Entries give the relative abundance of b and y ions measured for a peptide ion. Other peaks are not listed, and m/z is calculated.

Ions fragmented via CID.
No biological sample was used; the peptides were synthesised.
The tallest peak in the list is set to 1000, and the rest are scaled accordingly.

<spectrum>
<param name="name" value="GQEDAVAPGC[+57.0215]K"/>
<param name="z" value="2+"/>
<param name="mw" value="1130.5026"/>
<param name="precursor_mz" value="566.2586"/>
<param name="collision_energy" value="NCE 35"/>
<mz>186.09 315.13 316.17 364.16 430.16 461.22 473.72 501.19 532.25 537.75 600.26 631.32 671.30 702.36 768.35 817.39 946.43 985.40</mz>
<height>60 50 10 20 50 1000 30 140 780 20 450 250 560 100 10 200 290 40</height>
<label>"b2" "b3" "y6++" "y3" "b4" "y4" "y9++" "b5" "y5" "y10++" "b6" "y6" "b7" "y7" "b8" "y8" "y9" "b10"</label>
</spectrum>

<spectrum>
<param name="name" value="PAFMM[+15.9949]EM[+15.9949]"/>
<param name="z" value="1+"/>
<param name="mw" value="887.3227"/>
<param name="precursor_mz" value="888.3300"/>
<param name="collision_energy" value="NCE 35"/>
<mz>295.10 316.17 442.13 447.21 573.17 594.24 720.24 723.28 791.28</mz>
<height>20 70 220 120 210 300 330 1000 40</height>
<label>"y2" "b3" "y3" "b4" "y4" "b5" "y5" "b6" "y6"</label>
</spectrum>

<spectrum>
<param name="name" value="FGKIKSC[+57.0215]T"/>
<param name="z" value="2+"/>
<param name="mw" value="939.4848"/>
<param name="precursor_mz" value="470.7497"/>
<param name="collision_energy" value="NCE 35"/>
<mz>205.10 223.64 248.12 280.10 331.21 333.19 367.13 368.70 397.22 411.22 446.28 495.22 574.37 608.31 661.40 736.40 793.42 821.43</mz>
<height>80 10 200 110 20 340 170 750 790 990 660 550 230 1000 50 230 180 60</height>
<label>"b2" "b4++" "y4++" "y2" "b6++" "b3" "y3" "y6++" "y7++" "b7++" "b4" "y4" "b5" "y5" "b6" "y6" "y7" "b7"</label>
</spectrum>

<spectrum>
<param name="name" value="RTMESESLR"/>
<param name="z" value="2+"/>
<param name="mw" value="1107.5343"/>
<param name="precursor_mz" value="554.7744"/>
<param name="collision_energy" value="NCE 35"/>
<mz>175.12 258.16 259.62 288.20 303.14 375.24 389.20 411.18 426.20 467.72 504.28 518.24 591.31 605.27 720.35 734.31 821.35 851.39 934.43 952.44</mz>
<height>380 30 40 90 20 960 70 80 10 60 60 670 840 140 160 1000 530 340 990 790</height>
<label>"y1" "b2" "b4++" "y2" "b5++" "y3" "b3" "b7++" "y7++" "b8++" "y4" "b4" "y5" "b5" "y6" "b6" "b7" "y7" "b8" "y8"</label>
</spectrum>

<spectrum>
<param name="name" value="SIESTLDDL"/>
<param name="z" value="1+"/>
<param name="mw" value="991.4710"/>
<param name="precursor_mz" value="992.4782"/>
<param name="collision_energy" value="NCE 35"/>
<mz>330.17 362.16 417.20 475.24 518.25 576.29 631.33 663.32 746.36 792.36 861.38</mz>
<height>27 14 41 41 82 110 260 205 479 452 1000</height>
<label>"b3" "y3" "b4" "y4" "b5" "y5" "b6" "y6" "b7" "y7" "b8"</label>
</spectrum>

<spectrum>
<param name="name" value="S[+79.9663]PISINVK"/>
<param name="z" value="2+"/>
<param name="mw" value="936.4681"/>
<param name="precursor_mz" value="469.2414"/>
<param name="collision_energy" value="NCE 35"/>
<mz>147.11 246.18 265.06 280.67 337.22 360.22 378.14 385.74 473.31 560.34 578.26 673.42 692.30 770.48 791.37</mz>
<height>70 90 100 310 30 180 560 210 10 1000 60 370 70 30 80</height>
<label>"y1" "y2" "b2" "y5++" "y6++" "y3" "b3" "y7++" "y4" "y5" "b5" "y6" "b6" "y7" "b7"</label>
</spectrum>

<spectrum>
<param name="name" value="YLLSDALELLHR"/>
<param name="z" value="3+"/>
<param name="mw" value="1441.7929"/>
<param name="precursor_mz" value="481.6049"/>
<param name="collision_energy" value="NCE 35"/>
<mz>277.15 527.29 583.83 640.37</mz>
<height>80 60 1000 30</height>
<label>"b2" "y9++" "y10++" "y11++"</label>
</spectrum>

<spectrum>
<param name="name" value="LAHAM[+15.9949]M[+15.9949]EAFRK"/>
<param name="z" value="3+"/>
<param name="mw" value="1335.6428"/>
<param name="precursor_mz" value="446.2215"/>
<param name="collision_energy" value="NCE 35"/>
<mz>185.13 261.16 322.19 344.15 393.22 399.20 408.67 450.28 472.72 508.24 521.32 540.26 576.77 595.78 612.29 650.36 816.34</mz>
<height>79 132 184 53 26 26 552 79 79 474 158 26 1000 53 263 53 26</height>
<label>"b2" "y4++" "b3" "b6++" "b4" "y6++" "b7++" "y3" "y7++" "y8++" "y4" "b5" "y9++" "b10++" "y10++" "y5" "b7"</label>
</spectrum>

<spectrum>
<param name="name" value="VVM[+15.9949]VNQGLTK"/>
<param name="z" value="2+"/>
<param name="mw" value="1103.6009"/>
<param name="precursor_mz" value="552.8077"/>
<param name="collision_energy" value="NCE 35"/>
<mz>199.14 248.16 346.18 361.24 418.27 445.25 453.74 503.27 546.32 660.37 687.35 744.37 759.44 857.45 906.47 958.50</mz>
<height>140 130 290 50 150 150 1000 300 50 390 60 20 460 100 710 50</height>
<label>"b2" "y2" "b3" "y3" "y4" "b4" "y8++" "y9++" "y5" "y6" "b6" "b7" "y7" "b8" "y8" "b9"</label>
</spectrum>

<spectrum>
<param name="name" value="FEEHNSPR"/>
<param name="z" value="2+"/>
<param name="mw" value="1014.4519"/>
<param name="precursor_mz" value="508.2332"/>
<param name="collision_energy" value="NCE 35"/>
<mz>175.12 272.17 277.12 305.66 329.14 359.20 370.18 406.16 421.18 434.70 473.25 543.22 610.31 657.26 739.35 744.29 841.35 868.39</mz>
<height>115 192 212 135 96 442 231 250 96 308 1000 289 635 173 808 231 135 58</height>
<label>"y1" "y2" "b2" "y5++" "b5++" "y3" "y6++" "b3" "b7++" "y7++" "y4" "b4" "y5" "b5" "y6" "b6" "b7" "y7"</label>
</spectrum>

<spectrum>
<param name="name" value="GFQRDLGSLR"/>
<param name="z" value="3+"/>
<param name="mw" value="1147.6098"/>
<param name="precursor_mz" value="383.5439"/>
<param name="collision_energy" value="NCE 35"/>
<mz>175.12 188.12 205.10 216.63 245.13 273.17 288.20 302.65 330.69 333.16 359.19 375.24 408.74 431.21 432.26 472.77 487.76 489.26 545.34 546.30 604.28 717.37</mz>
<height>120 20 210 30 30 30 90 40 30 30 690 450 200 60 680 1000 70 80 40 80 40 10</height>
<label>"y1" "y3++" "b2" "y4++" "b4++" "y5++" "y2" "b5++" "y6++" "b3" "b6++" "y3" "y7++" "b8++" "y4" "y8++" "b9++" "b4" "y5" "y9++" "b5" "b6"</label>
</spectrum>